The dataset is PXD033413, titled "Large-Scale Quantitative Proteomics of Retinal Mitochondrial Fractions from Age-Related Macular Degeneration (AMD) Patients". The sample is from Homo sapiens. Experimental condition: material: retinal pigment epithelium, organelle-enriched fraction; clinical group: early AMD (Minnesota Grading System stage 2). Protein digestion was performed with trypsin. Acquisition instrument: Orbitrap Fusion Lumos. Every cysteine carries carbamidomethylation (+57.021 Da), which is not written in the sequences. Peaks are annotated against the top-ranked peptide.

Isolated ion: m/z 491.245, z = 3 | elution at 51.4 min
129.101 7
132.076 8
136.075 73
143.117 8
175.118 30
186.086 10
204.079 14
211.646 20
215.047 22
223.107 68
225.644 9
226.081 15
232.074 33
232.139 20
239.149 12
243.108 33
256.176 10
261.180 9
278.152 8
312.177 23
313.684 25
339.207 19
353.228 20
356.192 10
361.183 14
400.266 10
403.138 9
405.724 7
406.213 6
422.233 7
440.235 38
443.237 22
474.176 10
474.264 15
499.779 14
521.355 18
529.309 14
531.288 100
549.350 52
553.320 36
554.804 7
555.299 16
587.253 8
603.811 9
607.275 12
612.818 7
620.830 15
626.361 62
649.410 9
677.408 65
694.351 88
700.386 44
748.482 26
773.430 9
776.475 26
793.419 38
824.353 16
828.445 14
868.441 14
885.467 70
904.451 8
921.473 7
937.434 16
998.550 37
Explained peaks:
175.118	y1
312.177	y2
440.235	y3
553.320	y4
700.386	y5
828.445	y6
885.467	y7
443.237	y7++
998.550	y8
499.779	y8++
620.830	y10++
232.074	b2
474.176	b4
587.253	b5
406.213	y6-NH3++
868.441	y7-NH3
555.299	y9-NH3++
204.079	a2
356.192	internal NQL
403.138	internal CNQ
Shortlist:
#1 ACNQLGQFLQHR, confident
Modified residues: only the fixed ones | Molecular formula: C62H98N22O18S | Calculated mass: 1470.7150 Da | Measured neutral mass: 1470.713 Da | Residues whose order the peaks leave open: A1-C2, N3-Q4
Further peaks fit a co-eluting peptide: SYGQDHLDTGLFPEKPR (4+, m/z 490.74): y3 400.266, y4 529.309, y5 626.361, y6 773.430